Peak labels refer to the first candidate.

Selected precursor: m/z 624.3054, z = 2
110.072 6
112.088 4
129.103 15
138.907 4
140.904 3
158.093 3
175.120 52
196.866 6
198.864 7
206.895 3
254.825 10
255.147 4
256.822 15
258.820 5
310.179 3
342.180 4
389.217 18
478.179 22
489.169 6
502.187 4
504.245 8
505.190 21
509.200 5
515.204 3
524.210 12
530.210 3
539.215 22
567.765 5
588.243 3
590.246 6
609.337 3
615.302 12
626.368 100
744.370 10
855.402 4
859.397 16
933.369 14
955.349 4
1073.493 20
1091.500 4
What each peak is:
175.120,y_1
389.217,y_3
504.245,y_4
855.402,y_7
567.765,y_9²⁺
744.370,b_6
859.397,b_7
1073.493,b_9
158.093,y_1-NH3
615.302,parent-H2O²⁺
110.072,imm H
112.088,imm R-NH3
Sequence: IKEHVDDVDR with a sodium ion in place of a proton (+21.982 Da); the site is not settled (0.90)
Source protein: Acyl-coenzyme A oxidase (PXP2, Q5AJD6)

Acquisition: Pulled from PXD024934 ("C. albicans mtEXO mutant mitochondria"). Material from Candida albicans was analysed. The sample: material: isolated mitochondria; extract: FASP trypsin digest. Enzyme used for proteolysis: trypsin. Instrument: LTQ Orbitrap Elite; fragmentation: HCD.